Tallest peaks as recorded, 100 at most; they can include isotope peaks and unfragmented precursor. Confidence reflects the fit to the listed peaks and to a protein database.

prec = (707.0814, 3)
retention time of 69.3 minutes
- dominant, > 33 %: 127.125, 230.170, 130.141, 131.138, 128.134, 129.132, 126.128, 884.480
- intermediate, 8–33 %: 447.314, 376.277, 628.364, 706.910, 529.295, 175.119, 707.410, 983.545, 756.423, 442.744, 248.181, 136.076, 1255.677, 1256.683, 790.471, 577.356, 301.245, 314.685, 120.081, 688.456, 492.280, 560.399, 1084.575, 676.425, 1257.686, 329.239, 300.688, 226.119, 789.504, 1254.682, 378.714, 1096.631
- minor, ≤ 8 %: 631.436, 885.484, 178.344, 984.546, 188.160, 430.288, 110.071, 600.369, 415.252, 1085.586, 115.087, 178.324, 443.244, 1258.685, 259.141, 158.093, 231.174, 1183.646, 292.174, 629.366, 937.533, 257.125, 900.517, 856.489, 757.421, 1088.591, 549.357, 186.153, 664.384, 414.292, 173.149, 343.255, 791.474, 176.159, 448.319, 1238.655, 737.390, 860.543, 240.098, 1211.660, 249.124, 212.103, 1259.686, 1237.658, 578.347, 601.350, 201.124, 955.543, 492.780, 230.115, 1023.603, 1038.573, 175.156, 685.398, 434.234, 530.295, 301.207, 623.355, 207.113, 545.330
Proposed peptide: (tmt)-GQNVQQVIYATGALAK(tmt)
Confidence in the match: 99%
Modifications: a TMT 6/10/11-plex tag on the N-terminus and a TMT 6/10/11-plex tag on K16 | Formula: C89[13C]8H161N23[15N]2O27 | Share of listed intensity explained: 63% | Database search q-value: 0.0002 | Protein's organism: Homo sapiens | Neutral mass: 2118.222 Da | Residues the ladder does not order: G1-Q2
Fragment assignments:
- tag reporter, 126.13
- tag reporter, 127.13
- tag reporter, 128.13
- tag reporter, 129.13
- tag reporter, 130.14
- tag reporter, 131.14
- imm(Y), 136.08
- int(ATG-H2O), 212.10
- int(ATG), 230.12
- intact tag, 230.17
- intact tag 13C, 231.17
- y1, 376.28
- b2, 415.25
- y2-NH3, 430.29
- y2, 447.31
- y2 13C, 448.32
- b3, 529.30
- b3 13C, 530.30
- y3, 560.40
- a4, 600.37
- b4, 628.36
- b4 13C, 629.37
- y4, 631.44
- y5, 688.46
- b5, 756.42
- b5 13C, 757.42
- y6, 789.50
- a6, 856.49
- y7, 860.54
- b6, 884.48
- b6 13C, 885.48
- b7, 983.55
- b7 13C, 984.55
- y8, 1023.60
- b8, 1096.63

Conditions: Organism of origin: Homo sapiens. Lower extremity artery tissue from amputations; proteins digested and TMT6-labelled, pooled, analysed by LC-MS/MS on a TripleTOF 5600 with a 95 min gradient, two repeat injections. Recorded for this sample: material: lower extremity artery. Cleavage enzyme: trypsin. Note that the data were acquired on TripleTOF 5600 with HCD fragmentation.